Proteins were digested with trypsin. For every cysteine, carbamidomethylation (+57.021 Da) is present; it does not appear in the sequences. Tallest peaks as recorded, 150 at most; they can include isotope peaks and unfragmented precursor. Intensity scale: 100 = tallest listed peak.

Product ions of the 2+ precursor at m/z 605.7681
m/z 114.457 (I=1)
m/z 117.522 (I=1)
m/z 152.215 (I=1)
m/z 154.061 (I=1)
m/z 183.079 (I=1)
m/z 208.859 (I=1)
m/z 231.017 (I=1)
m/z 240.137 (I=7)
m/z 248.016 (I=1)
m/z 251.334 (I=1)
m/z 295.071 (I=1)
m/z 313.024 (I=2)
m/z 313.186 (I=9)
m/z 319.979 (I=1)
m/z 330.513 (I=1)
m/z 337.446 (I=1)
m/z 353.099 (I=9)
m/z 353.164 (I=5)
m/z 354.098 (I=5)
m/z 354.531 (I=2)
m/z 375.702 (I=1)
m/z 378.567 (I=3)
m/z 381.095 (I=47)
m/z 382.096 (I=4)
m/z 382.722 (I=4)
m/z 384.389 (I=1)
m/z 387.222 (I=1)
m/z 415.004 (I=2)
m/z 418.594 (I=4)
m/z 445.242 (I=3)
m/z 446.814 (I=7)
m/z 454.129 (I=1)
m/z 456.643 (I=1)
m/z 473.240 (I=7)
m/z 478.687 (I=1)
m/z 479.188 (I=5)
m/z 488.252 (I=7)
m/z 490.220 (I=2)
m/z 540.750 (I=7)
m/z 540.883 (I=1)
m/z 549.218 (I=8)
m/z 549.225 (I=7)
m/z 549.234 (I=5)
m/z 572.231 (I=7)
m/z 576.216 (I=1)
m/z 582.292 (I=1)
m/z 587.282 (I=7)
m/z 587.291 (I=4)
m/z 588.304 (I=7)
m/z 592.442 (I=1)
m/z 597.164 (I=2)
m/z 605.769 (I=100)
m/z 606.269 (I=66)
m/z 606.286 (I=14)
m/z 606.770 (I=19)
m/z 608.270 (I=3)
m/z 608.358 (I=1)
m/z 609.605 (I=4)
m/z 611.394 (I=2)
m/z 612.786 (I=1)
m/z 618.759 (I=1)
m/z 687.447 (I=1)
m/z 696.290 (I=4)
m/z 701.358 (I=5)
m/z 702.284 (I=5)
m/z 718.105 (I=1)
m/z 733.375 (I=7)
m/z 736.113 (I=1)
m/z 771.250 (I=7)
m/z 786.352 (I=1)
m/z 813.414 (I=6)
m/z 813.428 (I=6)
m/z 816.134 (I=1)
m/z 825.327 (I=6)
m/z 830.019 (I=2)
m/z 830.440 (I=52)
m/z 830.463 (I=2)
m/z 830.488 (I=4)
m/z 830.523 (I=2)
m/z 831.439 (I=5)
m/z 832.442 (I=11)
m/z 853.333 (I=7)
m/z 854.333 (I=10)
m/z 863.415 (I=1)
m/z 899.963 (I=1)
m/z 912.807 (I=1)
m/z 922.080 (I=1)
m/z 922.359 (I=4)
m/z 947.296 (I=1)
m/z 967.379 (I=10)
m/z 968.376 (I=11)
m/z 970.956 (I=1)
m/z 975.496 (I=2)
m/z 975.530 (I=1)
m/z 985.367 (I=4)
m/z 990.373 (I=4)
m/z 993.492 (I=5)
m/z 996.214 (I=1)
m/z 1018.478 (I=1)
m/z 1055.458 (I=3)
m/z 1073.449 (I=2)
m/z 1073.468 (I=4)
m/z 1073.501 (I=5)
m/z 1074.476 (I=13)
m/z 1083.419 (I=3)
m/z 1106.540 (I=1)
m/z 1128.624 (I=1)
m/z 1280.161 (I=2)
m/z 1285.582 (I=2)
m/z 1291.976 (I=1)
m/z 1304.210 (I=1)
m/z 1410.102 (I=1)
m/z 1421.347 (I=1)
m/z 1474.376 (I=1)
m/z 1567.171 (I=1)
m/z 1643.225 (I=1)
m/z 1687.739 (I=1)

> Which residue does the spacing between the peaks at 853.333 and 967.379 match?
It works out to 114.046, which fits asparagine (N) (residue mass 114.043).

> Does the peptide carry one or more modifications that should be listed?
Yes. Reportable: phosphorylation on Y2.

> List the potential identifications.
1. HY[Phospho]PVFENPK (0.98)

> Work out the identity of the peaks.
733.375	y6
830.440	y7
1073.468	y8
381.095	b2
853.333	b6
967.379	b7
813.414	y7-NH3
1055.458	y8-H2O
353.099	a2
825.327	a6
605.769	precursor 2+
473.240	PVFE internal
587.282	PVFEN internal
382.096	b2 iso1
606.269	precursor 2+ iso1
606.770	precursor 2+ iso2
968.376	b7 iso1

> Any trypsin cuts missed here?
No missed cleavages.

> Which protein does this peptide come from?
Double-stranded RNA-specific adenosine deaminase (ADAR, P55265), residues 988 to 996.

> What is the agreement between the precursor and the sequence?
The m/z calculates to 605.7683, so the error is -0.3 ppm.